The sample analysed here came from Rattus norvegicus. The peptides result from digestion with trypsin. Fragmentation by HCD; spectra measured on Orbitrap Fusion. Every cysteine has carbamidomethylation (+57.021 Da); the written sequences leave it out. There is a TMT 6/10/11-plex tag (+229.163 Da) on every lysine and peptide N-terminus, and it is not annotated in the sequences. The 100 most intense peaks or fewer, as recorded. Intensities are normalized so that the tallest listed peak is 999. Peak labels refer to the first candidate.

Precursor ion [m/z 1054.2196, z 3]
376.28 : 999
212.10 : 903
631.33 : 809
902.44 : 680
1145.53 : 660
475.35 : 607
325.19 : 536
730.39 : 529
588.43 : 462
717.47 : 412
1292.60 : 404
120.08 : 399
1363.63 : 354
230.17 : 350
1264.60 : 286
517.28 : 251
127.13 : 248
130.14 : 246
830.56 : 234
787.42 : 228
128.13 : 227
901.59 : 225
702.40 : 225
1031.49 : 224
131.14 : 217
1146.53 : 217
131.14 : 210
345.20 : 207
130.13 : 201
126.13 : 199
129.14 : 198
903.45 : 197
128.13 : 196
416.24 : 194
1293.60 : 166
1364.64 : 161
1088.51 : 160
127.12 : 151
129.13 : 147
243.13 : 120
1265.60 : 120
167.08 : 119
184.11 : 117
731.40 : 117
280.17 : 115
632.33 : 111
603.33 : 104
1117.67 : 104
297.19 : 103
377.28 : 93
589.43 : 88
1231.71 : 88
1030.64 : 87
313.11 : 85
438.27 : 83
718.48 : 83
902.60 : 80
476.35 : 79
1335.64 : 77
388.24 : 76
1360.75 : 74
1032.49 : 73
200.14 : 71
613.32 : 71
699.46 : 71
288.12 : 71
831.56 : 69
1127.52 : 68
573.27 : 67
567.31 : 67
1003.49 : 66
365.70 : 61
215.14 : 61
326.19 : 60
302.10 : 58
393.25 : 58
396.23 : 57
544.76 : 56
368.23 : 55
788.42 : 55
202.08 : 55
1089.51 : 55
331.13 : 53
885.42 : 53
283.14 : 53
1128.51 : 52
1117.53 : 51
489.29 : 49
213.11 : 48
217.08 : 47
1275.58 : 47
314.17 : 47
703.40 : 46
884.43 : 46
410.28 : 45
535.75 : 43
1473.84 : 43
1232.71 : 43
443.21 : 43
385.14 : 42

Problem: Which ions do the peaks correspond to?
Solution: 376.28 -> y1 +K; 475.35 -> y2 +V; 588.43 -> y3 +L; 717.47 -> y4 +E; 830.56 -> y5 +L; 901.59 -> y6 +A; 1030.64 -> y7 +E; 1117.67 -> y8 +S; 1231.71 -> y9 +N; 1360.75 -> y10 +E; 1473.84 -> y11 +L; 345.20 -> b1 +D; 416.24 -> b2 +A; 517.28 -> b3 +T; 631.33 -> b4 +N; 730.39 -> b5 +V; 787.42 -> b6 +G; 902.44 -> b7 +D; 1031.49 -> b8 +E; 1088.51 -> b9 +G; 1145.53 -> b10 +G; 1292.60 -> b11 +F; 1363.63 -> b12 +A; 699.46 -> y4-H2O; 613.32 -> b4-H2O; 884.43 -> b7-H2O; 885.42 -> b7-NH3; 1127.52 -> b10-H2O; 1275.58 -> b11-NH3; 388.24 -> a2; 489.29 -> a3; 603.33 -> a4; 702.40 -> a5; 1003.49 -> a8; 1117.53 -> a10; 1264.60 -> a11; 1335.64 -> a12; 184.11 -> int. PN-CO; 202.08 -> int. NS; 212.10 -> int. PN; 215.14 -> int. LE-CO; 217.08 -> int. SE; 243.13 -> int. LE; 283.14 -> int. APN; 288.12 -> int. SEA; 302.10 -> int. GDE; 313.11 -> int. ENS-H2O; 314.17 -> int. EAL; 325.19 -> int. PNI; 331.13 -> int. ENS; 396.23 -> int. APNI; 438.27 -> int. PNIL; 443.21 -> int. EALE; 567.31 -> int. PNILE; 120.08 -> F immonium; 230.17 -> intact tag; 126.13 -> reporter ion; 127.12 -> reporter ion; 127.13 -> reporter ion; 128.13 -> reporter ion; 128.13 -> reporter ion; 129.13 -> reporter ion; 129.14 -> reporter ion; 130.13 -> reporter ion; 130.14 -> reporter ion; 131.14 -> reporter ion; 131.14 -> reporter ion; 213.11 -> int. PN isotope; 326.19 -> int. PNI isotope; 377.28 -> y1 isotope; 476.35 -> y2 isotope; 589.43 -> y3 isotope; 632.33 -> b4 isotope; 703.40 -> a5 isotope; 718.48 -> y4 isotope; 731.40 -> b5 isotope; 788.42 -> b6 isotope; 831.56 -> y5 isotope; 902.60 -> y6 isotope; 903.45 -> b7 isotope; 1032.49 -> b8 isotope; 1089.51 -> b9 isotope; 1146.53 -> b10 isotope; 1232.71 -> y9 isotope; 1265.60 -> a11 isotope; 1293.60 -> b11 isotope; 1364.64 -> b12 isotope

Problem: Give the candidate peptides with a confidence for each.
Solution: DATNVGDEGGFAPNILENSEALELVK
P(correct): 99%